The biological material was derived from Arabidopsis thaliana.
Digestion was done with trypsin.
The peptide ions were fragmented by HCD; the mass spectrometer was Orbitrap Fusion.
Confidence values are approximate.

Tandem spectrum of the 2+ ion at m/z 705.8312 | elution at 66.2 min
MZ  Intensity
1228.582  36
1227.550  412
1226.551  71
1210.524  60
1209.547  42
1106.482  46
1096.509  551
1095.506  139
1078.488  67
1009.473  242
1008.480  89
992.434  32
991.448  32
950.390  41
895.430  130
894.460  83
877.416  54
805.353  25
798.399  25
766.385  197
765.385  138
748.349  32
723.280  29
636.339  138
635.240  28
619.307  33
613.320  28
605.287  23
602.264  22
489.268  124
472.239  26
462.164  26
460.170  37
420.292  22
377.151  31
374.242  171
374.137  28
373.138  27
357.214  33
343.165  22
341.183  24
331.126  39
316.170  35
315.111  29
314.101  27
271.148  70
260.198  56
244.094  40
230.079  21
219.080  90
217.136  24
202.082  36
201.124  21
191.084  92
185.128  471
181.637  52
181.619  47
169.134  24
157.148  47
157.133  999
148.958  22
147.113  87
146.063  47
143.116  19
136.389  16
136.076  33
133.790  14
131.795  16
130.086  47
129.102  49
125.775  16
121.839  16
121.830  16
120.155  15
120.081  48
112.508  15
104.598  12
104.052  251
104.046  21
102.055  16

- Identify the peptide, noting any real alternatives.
  1. AIMSNEEFDNLK (99%)

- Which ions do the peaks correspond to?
  102.055: imm. E; 104.052: imm. M; 120.081: imm. F; 129.102: y1-H2O; 130.086: y1-NH3; 147.113: y1; 157.133: a2; 185.128: b2; 191.084: MS-CO internal; 202.082: SN internal; 219.080: MS internal; 230.079: DN internal; 244.094: NE internal; 260.198: y2; 316.170: b3; 331.126: SNE internal; 343.165: DNL internal; 357.214: y3-NH3; 373.138: NEE internal; 374.242: y3; 377.151: FDN internal; 460.170: SNEE internal; 472.239: y4-NH3; 489.268: y4; 619.307: y5-NH3; 636.339: y5; 748.349: y6-NH3; 765.385: y6; 877.416: y7-NH3; 991.448: y8-NH3; 1008.480: y8; 1078.488: y9-NH3; 1095.506: y9; 1226.551: y10

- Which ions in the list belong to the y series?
  y1, y2, y3, y4, y5, y6, y8, y9 and y10.

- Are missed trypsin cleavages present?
  No missed cleavages.

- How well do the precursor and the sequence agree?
  Using the theoretical m/z of 705.8321, one obtains an error of -1.3 ppm.